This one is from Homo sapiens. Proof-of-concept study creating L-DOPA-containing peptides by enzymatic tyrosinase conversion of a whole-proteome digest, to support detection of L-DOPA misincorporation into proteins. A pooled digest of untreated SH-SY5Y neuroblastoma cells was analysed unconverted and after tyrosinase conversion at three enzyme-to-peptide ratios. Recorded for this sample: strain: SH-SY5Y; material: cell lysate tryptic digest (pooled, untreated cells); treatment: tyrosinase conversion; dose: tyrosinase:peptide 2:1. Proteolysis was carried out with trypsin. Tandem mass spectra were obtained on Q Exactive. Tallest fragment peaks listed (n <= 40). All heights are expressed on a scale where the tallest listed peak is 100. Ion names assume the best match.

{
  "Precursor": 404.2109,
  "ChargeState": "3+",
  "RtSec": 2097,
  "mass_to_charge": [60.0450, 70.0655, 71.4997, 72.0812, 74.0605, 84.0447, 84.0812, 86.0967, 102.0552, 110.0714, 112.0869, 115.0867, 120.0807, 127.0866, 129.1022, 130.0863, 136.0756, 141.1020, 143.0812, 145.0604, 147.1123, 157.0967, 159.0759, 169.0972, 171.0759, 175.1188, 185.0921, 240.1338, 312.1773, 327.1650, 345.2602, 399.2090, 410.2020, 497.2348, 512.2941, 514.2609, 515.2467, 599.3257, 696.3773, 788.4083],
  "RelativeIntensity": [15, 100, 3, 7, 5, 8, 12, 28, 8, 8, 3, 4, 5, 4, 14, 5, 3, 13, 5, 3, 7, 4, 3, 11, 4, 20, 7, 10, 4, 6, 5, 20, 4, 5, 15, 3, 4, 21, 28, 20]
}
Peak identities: 175.1188 y1 | 312.1773 y2 | 399.2090 y3 | 512.2941 y4 | 599.3257 y5 | 696.3773 y6 | 169.0972 b2 | 240.1338 b3 | 327.1650 b4 | 515.2467 b6 | 410.2020 b5-H2O | 497.2348 b6-H2O | 141.1020 a2 | 115.0867 int(AA-CO) | 143.0812 int(AA) | 157.0967 int(SP-CO) | 159.0759 int(AS) | 185.0921 int(SP) | 60.0450 immonium S | 70.0655 immonium P | 74.0605 immonium T | 86.0967 immonium L/I | 110.0714 immonium H | 112.0869 immonium R-NH3
Suggested sequence: PAASTSPSLSHR
Estimated confidence: firm, 99%
Next best: none in contention
PTMs: none; Chemical formula: C50H83N17O18; Monoisotopic mass: 1209.6102 Da; Precursor mass error: +0.6 ppm; Bond coverage: 9 of 11; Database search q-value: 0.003; From protein: Microtubule-associated protein 1B (MAP1B, P46821); Position in protein: 20-31; Taxon: Homo sapiens; Termini: one end was not made by the enzyme; Stretches of unproven order: P1-A2, T5-S6